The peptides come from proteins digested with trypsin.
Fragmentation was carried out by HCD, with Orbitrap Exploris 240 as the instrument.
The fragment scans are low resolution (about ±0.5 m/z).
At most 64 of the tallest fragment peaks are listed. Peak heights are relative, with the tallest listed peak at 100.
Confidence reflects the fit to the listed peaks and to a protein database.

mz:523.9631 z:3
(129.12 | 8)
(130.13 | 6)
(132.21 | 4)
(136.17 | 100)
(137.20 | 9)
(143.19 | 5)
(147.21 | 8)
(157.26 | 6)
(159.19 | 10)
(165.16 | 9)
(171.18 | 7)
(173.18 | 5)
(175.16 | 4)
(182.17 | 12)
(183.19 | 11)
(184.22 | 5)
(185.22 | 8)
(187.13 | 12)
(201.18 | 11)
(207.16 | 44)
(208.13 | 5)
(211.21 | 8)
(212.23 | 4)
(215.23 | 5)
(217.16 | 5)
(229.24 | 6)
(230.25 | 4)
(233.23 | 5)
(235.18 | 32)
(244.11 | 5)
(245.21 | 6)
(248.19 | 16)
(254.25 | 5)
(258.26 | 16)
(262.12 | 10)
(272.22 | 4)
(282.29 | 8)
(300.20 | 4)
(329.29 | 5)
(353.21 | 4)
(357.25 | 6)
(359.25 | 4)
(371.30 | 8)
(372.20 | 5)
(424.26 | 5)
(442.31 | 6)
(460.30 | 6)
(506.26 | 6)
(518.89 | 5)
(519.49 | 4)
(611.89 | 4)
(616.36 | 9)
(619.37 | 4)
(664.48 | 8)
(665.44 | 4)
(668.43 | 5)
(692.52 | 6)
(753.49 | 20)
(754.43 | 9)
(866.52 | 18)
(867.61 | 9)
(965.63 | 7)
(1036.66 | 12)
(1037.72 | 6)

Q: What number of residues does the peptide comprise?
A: It contains 14 residues.

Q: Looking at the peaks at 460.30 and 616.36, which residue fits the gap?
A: The gap equals 156.06 and corresponds to arginine (R), which has a residue mass of 156.10.

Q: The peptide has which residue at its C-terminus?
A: Lysine, symbol K.

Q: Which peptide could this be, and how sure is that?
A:
  YALSVAVIHRPDTK [almost certain, 99%]

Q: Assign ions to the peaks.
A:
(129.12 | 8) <y1-H2O>
(130.13 | 6) <none>
(132.21 | 4) <none>
(136.17 | 100) <Imm-Y>
(137.20 | 9) <none>
(143.19 | 5) <none>
(147.21 | 8) <y1>
(157.26 | 6) <none>
(159.19 | 10) <none>
(165.16 | 9) <none>
(171.18 | 7) <none>
(173.18 | 5) <none>
(175.16 | 4) <none>
(182.17 | 12) <y3^2+>
(183.19 | 11) <none>
(184.22 | 5) <none>
(185.22 | 8) <none>
(187.13 | 12) <none>
(201.18 | 11) <none>
(207.16 | 44) <a2>
(208.13 | 5) <none>
(211.21 | 8) <none>
(212.23 | 4) <none>
(215.23 | 5) <none>
(217.16 | 5) <b2-H2O>
(229.24 | 6) <none>
(230.25 | 4) <none>
(233.23 | 5) <none>
(235.18 | 32) <b2>
(244.11 | 5) <none>
(245.21 | 6) <none>
(248.19 | 16) <y2>
(254.25 | 5) <none>
(258.26 | 16) <none>
(262.12 | 10) <none>
(272.22 | 4) <none>
(282.29 | 8) <none>
(300.20 | 4) <none>
(329.29 | 5) <none>
(353.21 | 4) <none>
(357.25 | 6) <none>
(359.25 | 4) <none>
(371.30 | 8) <b10^3+>
(372.20 | 5) <none>
(424.26 | 5) <none>
(442.31 | 6) <y4-H2O>
(460.30 | 6) <y4>
(506.26 | 6) <none>
(518.89 | 5) <y9^2+>
(519.49 | 4) <none>
(611.89 | 4) <y11^2+>
(616.36 | 9) <y5>
(619.37 | 4) <none>
(664.48 | 8) <none>
(665.44 | 4) <none>
(668.43 | 5) <y12^2+>
(692.52 | 6) <none>
(753.49 | 20) <y6>
(754.43 | 9) <y6 isotope>
(866.52 | 18) <y7>
(867.61 | 9) <y7 isotope>
(965.63 | 7) <y8>
(1036.66 | 12) <y9>
(1037.72 | 6) <y9 isotope>